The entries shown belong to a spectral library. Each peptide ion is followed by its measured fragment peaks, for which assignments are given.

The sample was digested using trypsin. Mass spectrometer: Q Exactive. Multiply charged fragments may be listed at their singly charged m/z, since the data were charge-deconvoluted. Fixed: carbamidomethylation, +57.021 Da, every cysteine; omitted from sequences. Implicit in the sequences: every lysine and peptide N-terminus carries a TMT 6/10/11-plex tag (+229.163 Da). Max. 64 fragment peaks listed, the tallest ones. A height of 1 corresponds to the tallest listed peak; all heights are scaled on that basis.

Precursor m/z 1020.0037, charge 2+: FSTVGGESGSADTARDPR
[
1. 138.055 0.02
2. 140.082 0.03
3. 157.108 0.01 y1-18
4. 158.092 0.03 y1-17
5. 175.119 0.27 y1
6. 175.156 0.01
7. 176.160 0.01
8. 188.160 0.02
9. 195.113 0.01
10. 209.940 0.02
11. 212.139 0.01
12. 230.170 0.14 whole tag
13. 248.181 0.01
14. 254.161 0.04 y2-18
15. 255.145 0.08 y2-17
16. 272.171 1.00 y2
17. 349.244 0.04 a1
18. 370.172 0.01 y3-17
19. 372.235 0.02
20. 377.238 0.06 b1
21. 436.276 0.01 a2
22. 444.220 0.07 int. DTAR
23. 464.271 0.05 b2
24. 521.292 0.01
25. 537.323 0.03 a3
26. 547.307 0.02 b3-18
27. 559.283 0.02
28. 565.318 0.08 b3
29. 636.392 0.02 a4
30. 646.376 0.01 b4-18
31. 655.353 0.02
32. 664.387 0.05 b4
33. 698.356 0.02 y6-17
34. 715.384 0.05 y6
35. 721.408 0.03 b5
36. 778.429 0.02 b6
37. 861.368 0.02
38. 879.477 0.01 a7
39. 907.472 0.04 b7
40. 989.544 0.01
41. 994.505 0.01 b8
42. 1104.455 0.01
43. 1138.556 0.01 b10
44. 1324.620 0.07 b12
45. 1610.702 0.03
46. 1652.808 0.04 b15
47. 1695.848 0.07
48. 1723.805 0.01
49. 1750.816 0.05 b16-17
50. 1767.833 0.26 b16
51. 1821.840 0.01
52. 1882.898 0.04
53. 1978.966 0.03
54. 2022.975 0.03
55. 2039.993 0.03
]
ID confidence: very strong